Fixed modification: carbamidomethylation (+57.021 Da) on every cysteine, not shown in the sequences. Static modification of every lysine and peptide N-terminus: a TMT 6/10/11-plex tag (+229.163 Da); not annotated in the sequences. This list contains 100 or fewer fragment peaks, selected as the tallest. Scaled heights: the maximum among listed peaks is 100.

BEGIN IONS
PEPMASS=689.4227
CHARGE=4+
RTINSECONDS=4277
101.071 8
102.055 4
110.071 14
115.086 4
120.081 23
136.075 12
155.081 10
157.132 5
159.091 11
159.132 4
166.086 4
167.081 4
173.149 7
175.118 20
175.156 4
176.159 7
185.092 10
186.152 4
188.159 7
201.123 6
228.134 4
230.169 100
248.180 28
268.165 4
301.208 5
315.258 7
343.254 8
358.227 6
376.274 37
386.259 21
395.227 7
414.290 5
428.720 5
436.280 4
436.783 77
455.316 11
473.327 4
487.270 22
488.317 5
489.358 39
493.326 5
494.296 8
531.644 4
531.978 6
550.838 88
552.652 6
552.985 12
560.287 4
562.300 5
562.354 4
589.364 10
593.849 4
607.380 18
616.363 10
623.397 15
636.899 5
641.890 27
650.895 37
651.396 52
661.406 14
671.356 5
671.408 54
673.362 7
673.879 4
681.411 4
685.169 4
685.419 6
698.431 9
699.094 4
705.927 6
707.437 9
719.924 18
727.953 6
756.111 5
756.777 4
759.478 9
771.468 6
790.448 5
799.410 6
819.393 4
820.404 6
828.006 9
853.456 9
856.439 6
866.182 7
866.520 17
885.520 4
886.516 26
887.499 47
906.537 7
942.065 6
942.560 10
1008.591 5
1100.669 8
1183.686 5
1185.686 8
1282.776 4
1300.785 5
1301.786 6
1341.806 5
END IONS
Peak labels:
376.274 y1
489.358 y2
661.406 y4
790.448 y5
887.499 y6
1341.806 y8
671.408 y8++
727.953 y9++
771.468 y10++
828.006 y11++
885.520 y12++
942.065 y13++
343.254 b1
436.783 b4++
493.326 b5++
1100.669 b6
550.838 b6++
607.380 b7++
1300.785 b8
650.895 b8++
707.437 b9++
623.397 b11+++
756.111 b15+++
1282.776 b8-H2O
641.890 b8-H2O++
698.431 b9-H2O++
315.258 a1
685.169 precursor-NH3++++
201.123 internal IS
455.316 internal PK
681.411 internal PKPE
853.456 internal PKPEGD
102.055 imm. E
230.169 tag ion
651.396 b8++ M+1
685.419 precursor-NH3++++ M+1
942.560 y13++ M+1
1301.786 b8 M+1
Top hit: IKGDLDISIPKPEGDLK
Confidence: 0.99
Mods: only the fixed ones | Calculated mass: 2753.6714 Da | Share of listed intensity explained: 60% | Bond coverage: 12 of 16 | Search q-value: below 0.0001 | Observed mass: 2753.662 Da

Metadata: Source species: Mus musculus. Experimental condition: material: CD4+ T cell blasts; extract: streptavidin affinity purification; mixed: p110δ-AviTag vs control pull-down, unstimulated vs TCR-stimulated. Enzyme used for proteolysis: trypsin. Instrument: Q Exactive Plus; fragmentation: HCD.